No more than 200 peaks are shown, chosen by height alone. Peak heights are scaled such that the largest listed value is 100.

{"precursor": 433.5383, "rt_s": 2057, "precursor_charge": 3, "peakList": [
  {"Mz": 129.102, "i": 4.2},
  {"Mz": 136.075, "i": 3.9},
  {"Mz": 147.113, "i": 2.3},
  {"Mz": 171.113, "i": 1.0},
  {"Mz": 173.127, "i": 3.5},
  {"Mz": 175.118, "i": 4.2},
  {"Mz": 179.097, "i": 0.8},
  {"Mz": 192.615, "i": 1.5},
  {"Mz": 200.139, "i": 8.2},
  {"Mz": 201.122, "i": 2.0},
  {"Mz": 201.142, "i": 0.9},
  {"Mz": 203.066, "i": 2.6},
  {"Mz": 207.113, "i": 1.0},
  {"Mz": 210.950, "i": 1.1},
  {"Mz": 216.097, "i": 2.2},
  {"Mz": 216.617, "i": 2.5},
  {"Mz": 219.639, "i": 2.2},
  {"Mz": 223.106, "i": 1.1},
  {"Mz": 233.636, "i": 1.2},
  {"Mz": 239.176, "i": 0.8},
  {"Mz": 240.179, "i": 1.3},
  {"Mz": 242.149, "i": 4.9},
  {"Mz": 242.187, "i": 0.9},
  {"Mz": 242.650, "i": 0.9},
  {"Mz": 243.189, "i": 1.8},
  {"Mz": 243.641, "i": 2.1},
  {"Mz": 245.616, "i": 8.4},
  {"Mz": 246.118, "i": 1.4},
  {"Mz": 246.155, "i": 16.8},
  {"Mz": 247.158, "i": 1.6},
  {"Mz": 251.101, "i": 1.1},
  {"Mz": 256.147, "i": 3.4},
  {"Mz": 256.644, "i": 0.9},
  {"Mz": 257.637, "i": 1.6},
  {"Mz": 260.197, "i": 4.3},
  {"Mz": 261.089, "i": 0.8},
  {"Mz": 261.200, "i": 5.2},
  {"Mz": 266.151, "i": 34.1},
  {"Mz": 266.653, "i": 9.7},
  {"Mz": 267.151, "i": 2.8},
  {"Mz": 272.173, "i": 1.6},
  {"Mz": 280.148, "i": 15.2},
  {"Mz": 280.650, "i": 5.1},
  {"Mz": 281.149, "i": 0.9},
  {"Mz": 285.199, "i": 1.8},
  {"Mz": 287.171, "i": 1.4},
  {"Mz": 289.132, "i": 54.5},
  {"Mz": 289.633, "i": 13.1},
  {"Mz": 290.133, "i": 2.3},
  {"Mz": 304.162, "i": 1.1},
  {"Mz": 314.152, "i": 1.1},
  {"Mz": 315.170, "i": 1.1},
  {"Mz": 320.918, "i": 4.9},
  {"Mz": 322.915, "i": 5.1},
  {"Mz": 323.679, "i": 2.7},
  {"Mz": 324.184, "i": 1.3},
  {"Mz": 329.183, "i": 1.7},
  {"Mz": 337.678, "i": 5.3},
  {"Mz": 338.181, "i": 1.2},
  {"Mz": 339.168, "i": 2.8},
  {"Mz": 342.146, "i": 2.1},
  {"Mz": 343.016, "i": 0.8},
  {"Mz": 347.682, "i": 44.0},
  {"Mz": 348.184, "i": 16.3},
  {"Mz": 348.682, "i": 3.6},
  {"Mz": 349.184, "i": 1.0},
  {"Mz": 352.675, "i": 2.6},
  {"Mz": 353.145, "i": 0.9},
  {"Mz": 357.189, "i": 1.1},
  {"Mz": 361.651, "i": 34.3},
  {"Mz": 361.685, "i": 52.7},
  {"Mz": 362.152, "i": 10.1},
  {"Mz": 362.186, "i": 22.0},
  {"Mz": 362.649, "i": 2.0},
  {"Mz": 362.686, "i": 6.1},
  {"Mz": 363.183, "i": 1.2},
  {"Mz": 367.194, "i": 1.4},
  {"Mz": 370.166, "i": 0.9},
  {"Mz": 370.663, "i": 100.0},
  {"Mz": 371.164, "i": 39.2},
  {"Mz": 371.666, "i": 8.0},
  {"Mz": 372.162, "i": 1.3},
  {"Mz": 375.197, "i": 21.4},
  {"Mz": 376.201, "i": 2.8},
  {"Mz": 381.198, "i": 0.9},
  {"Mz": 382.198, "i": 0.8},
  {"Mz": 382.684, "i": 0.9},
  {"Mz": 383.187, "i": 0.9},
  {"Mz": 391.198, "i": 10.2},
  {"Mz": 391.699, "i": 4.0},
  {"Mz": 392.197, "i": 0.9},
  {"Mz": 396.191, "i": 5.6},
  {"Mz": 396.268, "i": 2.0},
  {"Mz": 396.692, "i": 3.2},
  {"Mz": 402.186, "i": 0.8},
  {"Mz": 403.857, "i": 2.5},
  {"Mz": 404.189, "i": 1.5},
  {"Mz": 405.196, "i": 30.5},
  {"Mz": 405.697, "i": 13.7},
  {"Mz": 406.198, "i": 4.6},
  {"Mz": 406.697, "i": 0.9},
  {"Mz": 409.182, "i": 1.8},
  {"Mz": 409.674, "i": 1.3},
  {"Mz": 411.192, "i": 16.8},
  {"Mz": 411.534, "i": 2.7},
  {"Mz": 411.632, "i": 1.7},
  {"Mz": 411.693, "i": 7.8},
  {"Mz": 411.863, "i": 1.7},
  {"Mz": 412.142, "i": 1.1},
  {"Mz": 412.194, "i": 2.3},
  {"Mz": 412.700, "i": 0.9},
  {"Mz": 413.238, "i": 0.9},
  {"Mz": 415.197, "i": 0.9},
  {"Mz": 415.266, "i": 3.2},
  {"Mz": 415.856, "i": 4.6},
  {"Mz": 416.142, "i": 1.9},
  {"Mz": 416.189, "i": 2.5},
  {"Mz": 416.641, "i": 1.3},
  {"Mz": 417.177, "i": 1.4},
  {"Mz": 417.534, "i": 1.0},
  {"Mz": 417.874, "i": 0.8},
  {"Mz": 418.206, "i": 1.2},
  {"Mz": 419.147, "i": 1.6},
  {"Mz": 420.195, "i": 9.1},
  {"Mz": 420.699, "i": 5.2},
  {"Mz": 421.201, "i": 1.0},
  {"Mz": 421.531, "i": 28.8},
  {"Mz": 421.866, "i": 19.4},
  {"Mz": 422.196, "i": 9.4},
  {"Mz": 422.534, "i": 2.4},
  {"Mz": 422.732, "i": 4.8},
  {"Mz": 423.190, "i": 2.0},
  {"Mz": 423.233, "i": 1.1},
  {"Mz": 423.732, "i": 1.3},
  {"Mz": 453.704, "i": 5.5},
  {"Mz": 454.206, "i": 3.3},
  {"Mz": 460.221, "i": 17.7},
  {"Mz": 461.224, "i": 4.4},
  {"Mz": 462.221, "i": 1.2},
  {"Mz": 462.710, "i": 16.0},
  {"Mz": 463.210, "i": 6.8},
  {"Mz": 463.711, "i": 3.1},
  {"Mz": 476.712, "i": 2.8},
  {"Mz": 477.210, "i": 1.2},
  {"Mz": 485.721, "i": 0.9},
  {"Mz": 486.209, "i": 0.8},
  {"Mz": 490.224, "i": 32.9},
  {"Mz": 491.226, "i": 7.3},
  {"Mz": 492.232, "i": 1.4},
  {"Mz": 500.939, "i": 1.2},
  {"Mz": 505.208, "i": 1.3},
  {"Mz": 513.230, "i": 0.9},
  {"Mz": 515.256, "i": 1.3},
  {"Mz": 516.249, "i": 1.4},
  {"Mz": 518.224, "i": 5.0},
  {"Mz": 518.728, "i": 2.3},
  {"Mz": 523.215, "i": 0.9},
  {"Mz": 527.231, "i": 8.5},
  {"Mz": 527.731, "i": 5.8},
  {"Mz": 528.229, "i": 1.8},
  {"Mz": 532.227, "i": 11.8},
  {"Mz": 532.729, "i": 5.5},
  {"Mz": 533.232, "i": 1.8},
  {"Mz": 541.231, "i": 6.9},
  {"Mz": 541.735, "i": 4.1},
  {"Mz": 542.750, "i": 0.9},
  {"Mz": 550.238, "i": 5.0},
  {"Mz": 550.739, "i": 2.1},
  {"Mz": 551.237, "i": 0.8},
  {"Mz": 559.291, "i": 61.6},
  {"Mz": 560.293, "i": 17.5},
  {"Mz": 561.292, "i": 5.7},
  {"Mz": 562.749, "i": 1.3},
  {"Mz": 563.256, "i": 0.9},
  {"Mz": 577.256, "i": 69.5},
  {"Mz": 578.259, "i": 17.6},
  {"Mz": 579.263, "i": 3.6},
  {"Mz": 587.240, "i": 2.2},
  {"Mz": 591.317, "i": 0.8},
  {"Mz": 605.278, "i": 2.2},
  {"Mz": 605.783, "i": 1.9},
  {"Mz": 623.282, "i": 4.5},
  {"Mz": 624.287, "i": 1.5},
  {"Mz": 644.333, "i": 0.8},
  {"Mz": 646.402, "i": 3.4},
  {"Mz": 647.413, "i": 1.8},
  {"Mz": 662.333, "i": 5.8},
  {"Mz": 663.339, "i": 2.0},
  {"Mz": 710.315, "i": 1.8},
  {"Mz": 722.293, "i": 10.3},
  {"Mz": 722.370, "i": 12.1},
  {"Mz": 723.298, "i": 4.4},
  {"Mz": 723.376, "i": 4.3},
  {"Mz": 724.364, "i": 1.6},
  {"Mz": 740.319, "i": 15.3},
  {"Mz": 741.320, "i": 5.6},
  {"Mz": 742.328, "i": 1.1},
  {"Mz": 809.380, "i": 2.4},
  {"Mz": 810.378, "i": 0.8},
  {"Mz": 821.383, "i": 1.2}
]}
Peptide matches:
- AKQ(+0.98)MVYSDEAR, 98%
PTMs: deamidation on Q3; Theoretical neutral mass: 1297.5973 Da; Intensity explained: 59%; Backbone bonds with an ion: 9 of 10; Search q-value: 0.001; Observed mass: 1297.593 Da; Order taken from the database: A1-K2
Labelled peaks: 175.118 [y1 +R], 246.155 [y2 +A], 375.197 [y3 +E], 490.224 [y4 +D], 245.616 [y4^2+], 577.256 [y5 +S], 289.132 [y5^2+], 740.319 [y6 +Y], 370.663 [y6^2+], 420.195 [y7^2+ +V], 485.721 [y8^2+ +M], 550.238 [y9^2+ +Q(+0.98)], 200.139 [b2 +AK], 329.183 [b3 +Q(+0.98)], 460.221 [b4 +M], 559.291 [b5 +V], 280.148 [b5^2+], 809.380 [b7 +YS], 405.196 [b7^2+], 462.710 [b8^2+ +D], 527.231 [b9^2+ +E], 562.749 [b10^2+ +A], 357.189 [y3-18], 179.097 [y3-18^2+], 821.383 [y7-18], 411.192 [y7-18^2+], 476.712 [y8-18^2+], 541.231 [y9-18^2+], 605.278 [y10-18^2+], 352.675 [b6-18^2+], 396.191 [b7-18^2+], 453.704 [b8-18^2+], 518.224 [b9-18^2+], 203.066 [int SD], 223.106 [int YS-28], 251.101 [int YS], 261.089 [int Q(+0.98)M], 136.075 [Y immonium], 201.142 [b2 M+1], 246.118 [y4^2+ M+1], 247.158 [y2 M+1], 280.650 [b5^2+ M+1], 281.149 [b5^2+ M+2], 289.633 [y5^2+ M+1], 290.133 [y5^2+ M+2], 371.164 [y6^2+ M+1], 371.666 [y6^2+ M+2], 376.201 [y3 M+1], 396.692 [b7-18^2+ M+1], 405.697 [b7^2+ M+1], 406.198 [b7^2+ M+2], 406.697 [b7^2+ M+3], 411.693 [y7-18^2+ M+1], 412.194 [y7-18^2+ M+2], 412.700 [y7-18^2+ M+3], 420.699 [y7^2+ M+1], 421.201 [y7^2+ M+2], 454.206 [b8-18^2+ M+1], 461.224 [b4 M+1], 463.210 [b8^2+ M+1], 463.711 [b8^2+ M+2], 477.210 [y8-18^2+ M+1], 491.226 [y4 M+1], 492.232 [y4 M+2], 518.728 [b9-18^2+ M+1], 527.731 [b9^2+ M+1], 528.229 [b9^2+ M+2], 541.735 [y9-18^2+ M+1], 550.739 [y9^2+ M+1], 551.237 [y9^2+ M+2], 560.293 [b5 M+1], 561.292 [b5 M+2], 578.259 [y5 M+1], 579.263 [y5 M+2], 605.783 [y10-18^2+ M+1], 741.320 [y6 M+1], 742.328 [y6 M+2], 810.378 [b7 M+1]

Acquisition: Protease for the digest: trypsin. The measurements used LTQ Orbitrap Velos as the mass spectrometer and CID for fragmentation.